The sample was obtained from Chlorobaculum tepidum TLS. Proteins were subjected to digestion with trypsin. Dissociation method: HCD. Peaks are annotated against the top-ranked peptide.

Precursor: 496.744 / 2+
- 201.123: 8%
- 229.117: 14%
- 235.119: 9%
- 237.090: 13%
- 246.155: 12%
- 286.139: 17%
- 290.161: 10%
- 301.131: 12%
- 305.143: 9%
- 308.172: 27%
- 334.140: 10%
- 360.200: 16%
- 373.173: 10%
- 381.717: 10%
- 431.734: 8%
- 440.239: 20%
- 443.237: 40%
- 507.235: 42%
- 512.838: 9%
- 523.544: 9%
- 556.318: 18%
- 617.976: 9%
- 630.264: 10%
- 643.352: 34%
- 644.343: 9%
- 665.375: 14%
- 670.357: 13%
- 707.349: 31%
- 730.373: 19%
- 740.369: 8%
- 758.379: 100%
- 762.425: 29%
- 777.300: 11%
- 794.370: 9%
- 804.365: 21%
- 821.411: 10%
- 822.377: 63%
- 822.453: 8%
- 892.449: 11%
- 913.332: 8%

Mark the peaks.
246.155 y2 +AR
360.200 y3 +N
507.235 y4 +M[Oxidation]
707.349 y6 +SI
822.377 y7 +D
286.139 b3 +GID
373.173 b4 +S
443.237 y4-CH4SO
556.318 y5-CH4SO
643.352 y6-CH4SO
758.379 y7-CH4SO
804.365 y7-H2O

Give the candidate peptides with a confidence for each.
{"GIDSIM[Oxidation]NAR": "99%"}

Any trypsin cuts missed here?
The peptide contains none.

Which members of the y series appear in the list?
y2, y3, y4, y6 and y7.